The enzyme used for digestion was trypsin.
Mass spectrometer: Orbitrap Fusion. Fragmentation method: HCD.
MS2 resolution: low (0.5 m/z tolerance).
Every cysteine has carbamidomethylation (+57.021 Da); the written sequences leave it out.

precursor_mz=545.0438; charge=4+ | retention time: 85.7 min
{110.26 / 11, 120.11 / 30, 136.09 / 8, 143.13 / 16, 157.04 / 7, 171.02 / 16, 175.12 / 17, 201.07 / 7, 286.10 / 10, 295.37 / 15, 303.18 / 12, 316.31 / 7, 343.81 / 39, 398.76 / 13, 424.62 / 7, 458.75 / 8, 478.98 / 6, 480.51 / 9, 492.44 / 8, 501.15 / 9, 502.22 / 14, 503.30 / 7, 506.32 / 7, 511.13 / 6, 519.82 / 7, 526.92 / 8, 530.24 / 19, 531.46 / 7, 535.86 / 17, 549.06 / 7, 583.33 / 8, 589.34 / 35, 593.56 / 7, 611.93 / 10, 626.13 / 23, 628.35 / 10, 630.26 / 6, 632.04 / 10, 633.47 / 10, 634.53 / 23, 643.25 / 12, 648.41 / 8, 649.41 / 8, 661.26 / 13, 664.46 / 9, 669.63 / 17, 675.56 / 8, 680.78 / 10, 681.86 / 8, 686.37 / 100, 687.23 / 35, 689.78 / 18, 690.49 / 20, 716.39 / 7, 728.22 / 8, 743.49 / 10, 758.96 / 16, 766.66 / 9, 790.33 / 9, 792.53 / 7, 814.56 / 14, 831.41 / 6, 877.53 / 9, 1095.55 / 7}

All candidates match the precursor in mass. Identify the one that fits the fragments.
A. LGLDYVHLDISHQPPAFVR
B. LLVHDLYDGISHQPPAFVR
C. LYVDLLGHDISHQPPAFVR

Best fit: A
b and y ion matches: 20 for A, 11 for B and 12 for C.

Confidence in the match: 99%
Peak annotations:
| m/z | ion |
|---|---|
| 175.12 | y1+ |
| 492.44 | y4+ |
| 589.34 | y5+ |
| 295.37 | y5++ |
| 686.37 | y6+ |
| 343.81 | y6++ |
| 814.56 | y7+ |
| 519.82 | y9++ |
| 690.49 | y12++ |
| 758.96 | y13++ |
| 506.32 | y13+++ |
| 632.04 | y16+++ |
| 171.02 | b2+ |
| 661.26 | b6+ |
| 157.04 | y1-H2O+ |
| 643.25 | b6-H2O+ |
| 143.13 | a2+ |
| 110.26 | imm. H |
| 120.11 | imm. F |
| 136.09 | imm. Y |
| 687.23 | y6+ isotope |